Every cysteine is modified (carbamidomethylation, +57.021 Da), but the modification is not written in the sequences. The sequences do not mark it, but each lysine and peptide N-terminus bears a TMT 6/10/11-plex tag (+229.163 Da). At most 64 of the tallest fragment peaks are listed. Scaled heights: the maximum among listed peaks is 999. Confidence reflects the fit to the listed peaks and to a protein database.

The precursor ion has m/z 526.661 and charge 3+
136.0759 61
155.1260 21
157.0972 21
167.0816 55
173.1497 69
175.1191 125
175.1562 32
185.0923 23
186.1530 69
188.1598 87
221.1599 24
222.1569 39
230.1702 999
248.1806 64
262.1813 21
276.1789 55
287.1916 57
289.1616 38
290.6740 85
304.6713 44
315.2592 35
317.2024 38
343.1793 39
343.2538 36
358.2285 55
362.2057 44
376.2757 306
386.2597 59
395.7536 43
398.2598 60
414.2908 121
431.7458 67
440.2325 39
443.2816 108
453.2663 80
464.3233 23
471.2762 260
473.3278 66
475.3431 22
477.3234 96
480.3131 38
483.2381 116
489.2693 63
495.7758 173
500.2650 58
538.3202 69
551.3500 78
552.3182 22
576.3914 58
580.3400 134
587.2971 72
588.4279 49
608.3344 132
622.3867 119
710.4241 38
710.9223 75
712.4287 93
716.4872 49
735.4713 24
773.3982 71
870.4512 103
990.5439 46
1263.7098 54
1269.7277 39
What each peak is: {"376.2757": "y1 +K", "475.3431": "y2 +V", "588.4279": "y3 +L", "716.4872": "y5 +AG", "431.7458": "b3++ +CKD", "990.5439": "b5 +AG", "495.7758": "b5++", "552.3182": "b6++ +L", "362.2057": "a1", "230.1702": "whole tag"}
Candidate peptides:
* CKDAGLVK | 0.90
Modified residues: only the fixed ones | Formula: C61[13C]12H127N14[15N]3O18S | Monoisotopic mass: 1576.9579 Da | Matched intensity: 33% | Cleavages seen: 4 of 7

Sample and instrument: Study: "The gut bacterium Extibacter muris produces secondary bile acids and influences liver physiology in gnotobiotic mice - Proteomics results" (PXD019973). The sample was obtained from Mus musculus. Recorded for this sample: material: liver. The peptides result from digestion with trypsin. Acquisition was done on Q Exactive HF.